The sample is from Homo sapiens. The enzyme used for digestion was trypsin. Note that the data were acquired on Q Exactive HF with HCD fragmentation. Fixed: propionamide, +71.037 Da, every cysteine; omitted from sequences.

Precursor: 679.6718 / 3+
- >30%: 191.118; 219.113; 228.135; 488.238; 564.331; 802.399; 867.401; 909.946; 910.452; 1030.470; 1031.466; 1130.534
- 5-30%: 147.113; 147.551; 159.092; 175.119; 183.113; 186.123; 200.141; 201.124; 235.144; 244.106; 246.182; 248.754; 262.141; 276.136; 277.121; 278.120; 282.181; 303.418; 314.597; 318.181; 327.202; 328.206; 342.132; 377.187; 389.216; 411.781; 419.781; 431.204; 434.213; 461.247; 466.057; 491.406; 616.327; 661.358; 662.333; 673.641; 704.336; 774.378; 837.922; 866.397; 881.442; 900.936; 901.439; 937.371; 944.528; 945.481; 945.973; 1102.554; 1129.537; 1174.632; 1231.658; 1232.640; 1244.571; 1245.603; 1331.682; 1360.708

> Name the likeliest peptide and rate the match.
FAGSAGWEGTESLKKPEDK
Reliability: confident, 99%
Alternatives: nothing close

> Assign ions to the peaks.
147.113: y1, 159.092: immonium W, 191.118: a2, 219.113: b2, 262.141: y2, 276.136: b3, 342.132: int(PED), 488.238: y4, 616.327: y5, 802.399: y14++, 837.922: y15++, 881.442: y16++, 900.936: y17-H2O++, 901.439: y17-NH3++, 909.946: y17++, 910.452: y17++ M+1, 944.528: y8, 945.481: y18++, 1174.632: y10, 1231.658: y11, 1360.708: y12

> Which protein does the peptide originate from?
Protein Red (IK, Q13123), residues 414 to 432.

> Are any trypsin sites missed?
Cleavage was missed after K14, for a total of 1.

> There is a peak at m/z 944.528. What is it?
The identity of the m/z 944.528 peak is y8: the last 8 residues (SLKKPEDK), charge 1+.

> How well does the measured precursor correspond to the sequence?
Using the theoretical m/z of 679.6690, one obtains an error of +4.2 ppm.